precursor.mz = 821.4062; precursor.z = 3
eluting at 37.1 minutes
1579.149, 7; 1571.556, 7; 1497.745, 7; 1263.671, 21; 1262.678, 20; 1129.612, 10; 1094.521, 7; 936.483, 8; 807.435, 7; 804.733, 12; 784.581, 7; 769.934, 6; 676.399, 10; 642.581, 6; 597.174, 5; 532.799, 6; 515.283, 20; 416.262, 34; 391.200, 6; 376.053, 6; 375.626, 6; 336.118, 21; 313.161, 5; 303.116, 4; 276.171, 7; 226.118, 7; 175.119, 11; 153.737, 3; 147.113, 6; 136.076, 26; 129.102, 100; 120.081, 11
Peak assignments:
120.08 Imm-F
136.08 Imm-Y
175.12 y1+
276.17 b2+
336.12 int. DGY
391.20 b3+
416.26 y4+
532.80 y9++
807.44 y7+
936.48 y8+
1262.68 y11+
1263.67 y11+ 13C
Candidate: FKDGYMVSSGQPTKEYIDAAVR (confidence 0.90)
Modifications: none
Monoisotopic mass: 2461.1948 Da
Mass error: +0.8 ppm
Share of listed intensity explained: 42%

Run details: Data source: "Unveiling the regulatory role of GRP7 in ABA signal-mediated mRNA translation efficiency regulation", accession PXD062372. Source species: Arabidopsis thaliana. Anti-FLAG immunoprecipitation from three-day-old seedlings; elution in SDS buffer, Coomassie gel, in-gel DTT reduction, iodoacetamide alkylation, trypsin digestion, acetonitrile peptide extraction; nanoLC-MS/MS on Q Exactive. Recorded for this sample: material: seedlings, 3 days old; strain: Col-0; genotype: pACTIN2::FLAG-eL18y transgenic; extract: anti-FLAG immunoprecipitate; method: in-gel digest, nanoLC-MS/MS Q Exactive. Proteins were cut into peptides with trypsin. The technique used to fragment the peptides was HCD.